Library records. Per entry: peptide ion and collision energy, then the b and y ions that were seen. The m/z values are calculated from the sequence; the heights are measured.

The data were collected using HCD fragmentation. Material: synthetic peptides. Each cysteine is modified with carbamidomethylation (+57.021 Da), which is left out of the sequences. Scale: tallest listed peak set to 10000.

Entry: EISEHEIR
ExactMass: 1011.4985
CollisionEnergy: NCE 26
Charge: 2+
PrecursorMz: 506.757
mzs: [175.119, 243.134, 277.656, 288.203, 330.166, 342.177, 385.693, 417.246, 442.235, 554.305, 596.267, 683.347, 725.310, 770.379, 838.394, 883.463]
intensities: [1100, 1500, 1500, 2500, 200, 400, 5898, 1801, 1700, 3401, 400, 1400, 900, 10000, 300, 100]
ion: ["y1", "b2", "y4^2+", "y2", "b3", "y5^2+", "y6^2+", "y3", "y7^2+", "y4", "b5", "y5", "b6", "y6", "b7", "y7"]

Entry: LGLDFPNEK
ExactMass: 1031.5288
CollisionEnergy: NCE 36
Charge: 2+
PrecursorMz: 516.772
mzs: [147.113, 171.113, 276.155, 284.197, 390.198, 399.224, 460.230, 487.251, 634.320, 749.346, 862.430, 919.452]
intensities: [400, 1899, 900, 300, 1000, 400, 200, 10000, 4800, 2900, 800, 3101]
ion: ["y1", "b2", "y2", "b3", "y3", "b4", "y8^2+", "y4", "y5", "y6", "y7", "y8"]

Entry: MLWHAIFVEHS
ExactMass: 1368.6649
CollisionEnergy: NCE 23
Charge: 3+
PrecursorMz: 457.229
mzs: [106.050, 236.114, 243.109, 245.132, 284.639, 309.648, 320.157, 366.190, 372.151, 376.699, 470.238, 471.220, 563.277, 564.289, 568.270, 618.288, 619.819, 639.307, 731.372, 752.391, 802.409, 899.460, 939.468]
intensities: [100, 100, 700, 1300, 300, 500, 600, 200, 600, 400, 2800, 1200, 10000, 700, 300, 3101, 9102, 1000, 700, 500, 1400, 200, 400]
ion: ["y1", "y4^2+", "y2", "b2", "b4^2+", "y5^2+", "b5^2+", "y6^2+", "y3", "b6^2+", "y8^2+", "y4", "y9^2+", "b9^2+", "b4", "y5", "y10^2+", "b5", "y6", "b6", "y7", "b7", "y8"]